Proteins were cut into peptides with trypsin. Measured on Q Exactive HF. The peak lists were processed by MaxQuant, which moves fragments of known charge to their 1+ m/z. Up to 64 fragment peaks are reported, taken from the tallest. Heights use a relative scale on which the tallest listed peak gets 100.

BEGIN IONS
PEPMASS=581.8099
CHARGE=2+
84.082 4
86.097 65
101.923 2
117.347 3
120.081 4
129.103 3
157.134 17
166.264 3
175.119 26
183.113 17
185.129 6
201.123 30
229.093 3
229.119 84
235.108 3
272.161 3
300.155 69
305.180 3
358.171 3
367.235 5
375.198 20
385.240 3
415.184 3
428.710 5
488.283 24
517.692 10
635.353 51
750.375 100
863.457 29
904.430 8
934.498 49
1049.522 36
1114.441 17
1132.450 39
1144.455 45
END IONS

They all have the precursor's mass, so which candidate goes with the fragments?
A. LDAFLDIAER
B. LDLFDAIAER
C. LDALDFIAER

LDALDFIAER (C).

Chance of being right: 0.99
Assignments: y1 = 175.12, y3 = 375.20, y4 = 488.28, y5 = 635.35, y6 = 750.38, y7 = 863.46, y8 = 934.50, y9 = 1049.52, b2 = 229.12, b3 = 300.16, y3-NH3 = 358.17, a2 = 201.12, a3 = 272.16, internal AL-CO = 157.13, internal AL = 185.13, internal DALD = 415.18, immonium L/I = 86.10, immonium F = 120.08